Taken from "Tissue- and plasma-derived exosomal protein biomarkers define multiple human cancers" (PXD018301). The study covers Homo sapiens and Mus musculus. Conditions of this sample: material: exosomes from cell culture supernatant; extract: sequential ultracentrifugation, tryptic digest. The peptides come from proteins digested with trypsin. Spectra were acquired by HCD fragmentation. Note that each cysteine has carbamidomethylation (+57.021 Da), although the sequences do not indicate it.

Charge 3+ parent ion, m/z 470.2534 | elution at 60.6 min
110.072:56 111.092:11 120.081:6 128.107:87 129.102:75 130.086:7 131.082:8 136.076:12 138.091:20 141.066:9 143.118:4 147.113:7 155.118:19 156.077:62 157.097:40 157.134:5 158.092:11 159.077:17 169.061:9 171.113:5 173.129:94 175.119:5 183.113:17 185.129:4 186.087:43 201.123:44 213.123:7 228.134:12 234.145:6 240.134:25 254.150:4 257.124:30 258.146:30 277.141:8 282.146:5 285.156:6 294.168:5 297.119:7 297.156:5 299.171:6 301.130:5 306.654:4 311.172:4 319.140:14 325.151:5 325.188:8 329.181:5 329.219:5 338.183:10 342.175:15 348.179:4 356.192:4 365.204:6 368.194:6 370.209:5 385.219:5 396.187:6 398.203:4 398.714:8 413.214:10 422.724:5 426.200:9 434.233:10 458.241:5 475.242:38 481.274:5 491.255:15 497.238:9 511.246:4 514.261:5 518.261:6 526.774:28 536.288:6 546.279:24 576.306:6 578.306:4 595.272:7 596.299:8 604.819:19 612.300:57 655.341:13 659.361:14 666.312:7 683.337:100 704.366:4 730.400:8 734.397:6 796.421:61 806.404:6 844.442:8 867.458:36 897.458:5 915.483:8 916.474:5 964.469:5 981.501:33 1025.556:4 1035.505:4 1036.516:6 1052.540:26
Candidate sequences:
* VTGVANALAHRYH, probability 0.99
PTMs: none
Formula: C62H97N21O17
Calculated monoisotopic mass: 1407.7371 Da
Explained intensity: 73%
Cleavages seen: 12 of 12
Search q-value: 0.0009
Species: Bos taurus
Order taken from the database: none
Peak labels:
ion	m/z
imm. H	110.072
int. GV-CO	129.102
int. TG-CO	131.082
imm. Y	136.076
int. TG-H2O	141.066
int. VA-CO	143.118
y1+	156.077
int. GV	157.097
int. AL-CO	157.134
int. AN-CO	158.092
int. TG	159.077
int. VA	171.113
a2+	173.129
b2-H2O+	183.113
int. AL	185.129
int. AN	186.087
b2+	201.123
int. GVA	228.134
b3-H2O+	240.134
int. ANA	257.124
b3+	258.146
int. VAN	285.156
int. HR	294.168
int. NAL	299.171
y2-H2O+	301.130
y4++	306.654
y2+	319.140
int. TGVA	329.181
y5++	342.175
int. VANA	356.192
int. AHR	365.204
int. ANAL	370.209
y6++	398.714
y7++	434.233
y3+	475.242
y8++	491.255
y9-NH3++	518.261
y9++	526.774
y10++	576.306
y4-NH3+	595.272
b7-NH3+	596.299
y11++	604.819
y4+	612.300
y12++	655.341
y5-NH3+	666.312
y5+	683.337
y6+	796.421
y7+	867.458
y8-NH3+	964.469
y8+	981.501
y9-NH3+	1035.505
y9+	1052.540